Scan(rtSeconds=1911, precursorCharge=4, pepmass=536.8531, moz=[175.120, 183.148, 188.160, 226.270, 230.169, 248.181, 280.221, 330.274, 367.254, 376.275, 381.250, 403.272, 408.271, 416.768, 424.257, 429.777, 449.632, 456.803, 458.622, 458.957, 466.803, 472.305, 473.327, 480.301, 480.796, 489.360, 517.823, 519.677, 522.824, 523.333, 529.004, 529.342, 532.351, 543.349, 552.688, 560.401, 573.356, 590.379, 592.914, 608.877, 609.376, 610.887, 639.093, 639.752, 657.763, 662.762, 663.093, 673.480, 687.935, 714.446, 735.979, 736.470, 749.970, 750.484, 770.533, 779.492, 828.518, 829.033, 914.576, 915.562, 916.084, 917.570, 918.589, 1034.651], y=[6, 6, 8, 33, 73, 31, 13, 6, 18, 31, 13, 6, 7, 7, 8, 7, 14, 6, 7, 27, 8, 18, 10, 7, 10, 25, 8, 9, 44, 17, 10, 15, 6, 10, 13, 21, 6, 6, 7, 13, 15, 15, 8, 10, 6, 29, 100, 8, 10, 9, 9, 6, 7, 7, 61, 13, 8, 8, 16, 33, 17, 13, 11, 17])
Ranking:
* [+229.1629]-K[+229.1629]SSAQGK[+229.1629]PLALK[+229.1629] (99%)
Modified residues: a TMT 6/10/11-plex tag on the N-terminus, a TMT 6/10/11-plex tag on K1, a TMT 6/10/11-plex tag on K7 and a TMT 6/10/11-plex tag on K12
Calculated monoisotopic mass: 2143.3864 Da
Precursor error: -1.4 ppm
Matched intensity: 38%
Bonds covered: 10 of 11
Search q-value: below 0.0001
Source protein: Ran GTPase-activating protein 1 (RANGAP1, P46060)
Species: Homo sapiens
Order not shown by the fragments: G6-K7
Fragment annotation: 230.169 whole tag; 376.275 y1; 381.250 b3++; 416.768 b4++; 458.957 b7+++; 480.796 b5++; 489.360 y2; 529.004 b9+++; 529.342 b9+++ isotope; 532.351 precursor-H2O++++; 543.349 int QGK[+229.1629]; 552.688 b10+++; 560.401 y3; 590.379 b11+++; 592.914 y7++; 673.480 y4; 687.935 b7++; 735.979 y10++; 736.470 b8++; 770.533 y5; 779.492 y11++; 828.518 b10++

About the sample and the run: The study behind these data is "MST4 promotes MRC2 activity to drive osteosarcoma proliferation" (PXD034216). This one is from Homo sapiens. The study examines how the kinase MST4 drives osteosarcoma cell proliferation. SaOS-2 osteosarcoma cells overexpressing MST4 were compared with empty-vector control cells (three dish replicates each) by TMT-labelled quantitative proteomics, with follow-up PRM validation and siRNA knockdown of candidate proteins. Recorded for this sample: strain: SaOS-2; material: osteosarcoma cells; tmt mix: MST4 overexpression and empty vector control, three replicates each. Protease for the digest: trypsin. For these measurements the instrument was Orbitrap Fusion and fragmentation was done by HCD.